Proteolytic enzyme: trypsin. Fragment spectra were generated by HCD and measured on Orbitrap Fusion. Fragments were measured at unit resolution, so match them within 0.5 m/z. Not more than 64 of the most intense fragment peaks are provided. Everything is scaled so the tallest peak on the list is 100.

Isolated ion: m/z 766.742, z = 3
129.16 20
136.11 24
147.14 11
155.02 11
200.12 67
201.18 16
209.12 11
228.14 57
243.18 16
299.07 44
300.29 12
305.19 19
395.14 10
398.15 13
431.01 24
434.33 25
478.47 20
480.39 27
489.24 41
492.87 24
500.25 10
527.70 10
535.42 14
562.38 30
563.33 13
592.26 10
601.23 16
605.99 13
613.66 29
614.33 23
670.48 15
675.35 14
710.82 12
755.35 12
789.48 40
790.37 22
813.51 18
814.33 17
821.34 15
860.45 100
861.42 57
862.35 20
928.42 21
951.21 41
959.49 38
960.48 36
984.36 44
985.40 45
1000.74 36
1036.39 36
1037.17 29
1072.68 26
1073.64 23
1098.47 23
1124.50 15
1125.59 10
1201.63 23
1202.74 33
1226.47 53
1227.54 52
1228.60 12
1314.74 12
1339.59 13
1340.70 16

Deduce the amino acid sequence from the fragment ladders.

The 3+ precursor ion, m/z 766.742, has neutral mass 2297.204 Da.

The y series is read from the C-terminus and starts from water plus a proton (19.018):
y1 147.14: +128.12 = K/Q
y3 305.19: +158.05 = a gap that may be A + S, or G + T (this step gives no order)
y4 434.33: +129.14 = E
y5 562.38: +128.05 = K/Q
y6 675.35: +112.97 = L/I
y7 789.48: +114.13 = N
y8 860.45: +70.97 = A
y9 959.49: +99.04 = V
y10 1072.68: +113.19 = L/I
y11 1201.63: +128.95 = E
y12 1314.74: +113.11 = L/I
How far from the last y ion to MH+? 983.47 = an unassigned stretch

Stepping through the b ions from the N-terminus, beginning from a proton (1.007):
b2 228.14: +227.13 = a gap that may be A + R, or K/Q + V, or L/I + N (this step gives no order)
b3 299.07: +70.93 = A
b4 398.15: +99.08 = V
b6 592.26: +194.11 = a gap that may be G + H, or P + P (this step gives no order)
b8 821.34: +229.08 = a gap that may be D + N, or K/Q + T (this step gives no order)
b9 984.36: +163.02 = Y
b11 1226.47: +242.11 = a gap that may be E + L/I, or K/Q + N (this step gives no order)
b12 1339.59: +113.12 = L/I

Reading, N- to C-terminus: (227.13 Da)AV(194.11 Da)(229.08 Da)YLELVANL(K/Q)E(158.05 Da)(K/Q) (unresolved stretches are given as masses). Each L may be isoleucine.

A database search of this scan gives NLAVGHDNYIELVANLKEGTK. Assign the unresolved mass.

227.13 = NL (calculated 227.127)
194.11 = GH (calculated 194.080)
229.08 = DN (calculated 229.070)
158.05 = GT (calculated 158.069)
The peptide's calculated mass is 2297.202 Da.

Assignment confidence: confident
Labelled peaks: y8 = 860.45, a2 = 200.12, y8 M+1 = 861.42, b2 = 228.14, b11 = 1226.47, b3 = 299.07, b9 = 984.36, y17++ = 951.21, y7 = 789.48, y9 = 959.49, y19++ = 1036.39, y18++ = 1000.74, y5 = 562.38, b11++ = 613.66, y9++ = 480.39, y10 = 1072.68, y4 = 434.33, b9++ = 492.87, immonium Y = 136.11, y8++ = 431.01, y11 = 1201.63, y7 M+1 = 790.37, y1-H2O = 129.16, y3 = 305.19, y11++ = 601.23, b12++ = 670.48, b8 = 821.34, y6 = 675.35, b12 = 1339.59, y5 M+1 = 563.33, b4 = 398.15, y12 = 1314.74, b14++ = 755.35, b13-H2O++ = 710.82, y1 = 147.14, b6 = 592.26